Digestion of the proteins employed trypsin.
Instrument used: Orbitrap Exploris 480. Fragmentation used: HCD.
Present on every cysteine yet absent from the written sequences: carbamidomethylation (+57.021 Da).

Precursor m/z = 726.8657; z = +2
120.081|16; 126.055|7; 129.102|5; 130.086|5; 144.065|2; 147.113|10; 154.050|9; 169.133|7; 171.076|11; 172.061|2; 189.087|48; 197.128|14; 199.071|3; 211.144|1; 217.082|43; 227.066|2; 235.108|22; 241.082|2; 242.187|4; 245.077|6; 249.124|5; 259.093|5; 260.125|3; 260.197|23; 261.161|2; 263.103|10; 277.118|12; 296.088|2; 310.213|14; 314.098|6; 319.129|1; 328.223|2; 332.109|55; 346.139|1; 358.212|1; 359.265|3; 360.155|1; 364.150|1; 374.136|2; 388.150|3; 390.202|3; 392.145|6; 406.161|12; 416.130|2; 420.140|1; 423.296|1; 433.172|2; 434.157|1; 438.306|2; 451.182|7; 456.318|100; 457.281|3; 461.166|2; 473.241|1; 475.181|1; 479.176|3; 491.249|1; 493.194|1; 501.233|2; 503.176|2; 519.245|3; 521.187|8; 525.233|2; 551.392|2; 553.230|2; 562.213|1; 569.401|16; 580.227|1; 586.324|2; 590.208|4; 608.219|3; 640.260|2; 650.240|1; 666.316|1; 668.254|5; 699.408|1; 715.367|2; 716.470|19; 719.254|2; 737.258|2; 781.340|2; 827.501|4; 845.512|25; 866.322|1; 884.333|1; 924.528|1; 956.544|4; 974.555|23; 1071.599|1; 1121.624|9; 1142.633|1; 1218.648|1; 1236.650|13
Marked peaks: 147.113 [y1]; 260.197 [y2]; 359.265 [y3]; 456.318 [y4]; 569.401 [y5]; 716.470 [y6]; 845.512 [y7]; 974.555 [y8]; 1121.624 [y9]; 1236.650 [y10]; 217.082 [b2]; 332.109 [b3]; 479.176 [b4]; 608.219 [b5]; 737.258 [b6]; 884.333 [b7]; 129.102 [y1-H2O]; 130.086 [y1-NH3]; 242.187 [y2-H2O]; 438.306 [y4-H2O]; 827.501 [y7-H2O]; 956.544 [y8-H2O]; 1218.648 [y10-H2O]; 199.071 [b2-H2O]; 314.098 [b3-H2O]; 461.166 [b4-H2O]; 590.208 [b5-H2O]; 719.254 [b6-H2O]; 866.322 [b7-H2O]; 189.087 [a2]; 451.182 [a4]; 580.227 [a5]; 169.133 [int. PV-CO]; 197.128 [int. PV]; 211.144 [int. LP]; 227.066 [int. ED-H2O]; 235.108 [int. DF-CO]; 241.082 [int. EE-H2O]; 245.077 [int. ED]; 249.124 [int. FE-CO]; 259.093 [int. EE]; 261.161 [int. FL]; 263.103 [int. DF]; 277.118 [int. FE]; 310.213 [int. LPV]; 358.212 [int. FLP]; 374.136 [int. EDF-H2O]; 388.150 [int. FEE-H2O]; 390.202 [int. EFL]; 392.145 [int. EDF]; 406.161 [int. FEE]; 423.296 [int. LPVL]; 457.281 [int. FLPV]; 519.245 [int. EEFL]; 521.187 [int. EDFE]; 553.230 [int. FEEF]; 120.081 [Imm-F]
Best hit: SEDFEEFLPVLK
Estimated confidence: confident
Modifications: none; Calculated mass: 1451.7184 Da; Explained intensity: 88%; Measured neutral mass: 1451.717 Da; Residues whose order the peaks leave open: S1-E2